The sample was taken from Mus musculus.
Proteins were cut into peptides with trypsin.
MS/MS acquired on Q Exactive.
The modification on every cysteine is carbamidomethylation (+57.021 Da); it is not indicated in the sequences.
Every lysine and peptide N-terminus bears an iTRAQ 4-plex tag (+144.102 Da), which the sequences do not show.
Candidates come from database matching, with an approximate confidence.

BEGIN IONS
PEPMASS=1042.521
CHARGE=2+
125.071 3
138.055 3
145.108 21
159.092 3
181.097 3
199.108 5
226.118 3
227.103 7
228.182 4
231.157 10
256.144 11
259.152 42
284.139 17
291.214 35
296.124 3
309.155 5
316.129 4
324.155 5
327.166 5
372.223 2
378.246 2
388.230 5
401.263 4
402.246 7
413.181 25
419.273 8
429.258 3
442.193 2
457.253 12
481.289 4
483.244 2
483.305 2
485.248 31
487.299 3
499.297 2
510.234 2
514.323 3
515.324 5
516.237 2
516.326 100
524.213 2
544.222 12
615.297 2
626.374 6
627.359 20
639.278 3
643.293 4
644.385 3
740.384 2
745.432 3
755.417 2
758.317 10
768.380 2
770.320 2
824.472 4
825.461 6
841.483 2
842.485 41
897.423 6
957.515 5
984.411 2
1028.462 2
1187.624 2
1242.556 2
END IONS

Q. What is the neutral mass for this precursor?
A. Mass (neutral) 2083.027 Da, computed as (m/z − 1.00728) × 2.

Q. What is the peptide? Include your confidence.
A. NPEPWEMVDPTQPQK
Certainty: confident, 99%
Other candidates: none

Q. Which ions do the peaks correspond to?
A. 516.326: y3, 259.152: b1, 842.485: y6, 291.214: y1, 485.248: b3, 413.181: int. EPW, 145.108: tag ion, 627.359: y4-NH3, 284.139: int. PW, 457.253: a3, 544.222: int. PWEM, 256.144: int. PW-CO, 758.317: int. PWEMVD, 231.157: a1, 419.273: y2, 402.246: y2-NH3, 227.103: int. PE, 897.423: b6, 626.374: y4-H2O, 825.461: y6-NH3, 309.155: int. PTQ-H2O, 324.155: int. PEP, 327.166: int. PTQ, 957.515: y7, 199.108: int. PT, 316.129: int. WE, 643.293: int. PWEMV, 401.263: y2-H2O, 824.472: y6-H2O, 745.432: y5, 159.092: imm(W), 226.118: int. QP, 639.278: int. PEPWE, 644.385: y4, 181.097: int. PT-H2O, 1242.556: b9, 770.320: int. PEPWEM, 1028.462: b7, 740.384: a5, 768.380: b5, 442.193: int. DPTQ, 1187.624: y9, 510.234: int. PEPW, 499.297: y3-NH3

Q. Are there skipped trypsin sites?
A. No missed cleavages.

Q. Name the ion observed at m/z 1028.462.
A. The peak at m/z 1028.462 is assigned to b7, which represents the first 7 residues (NPEPWEM), charge 1+.

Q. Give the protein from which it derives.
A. Normal mucosa of esophagus-specific gene 1 protein (Nmes1, Q810Q5), residues 47 to 61.

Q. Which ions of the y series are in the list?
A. y1, y2, y3, y4, y5, y6, y7 and y9.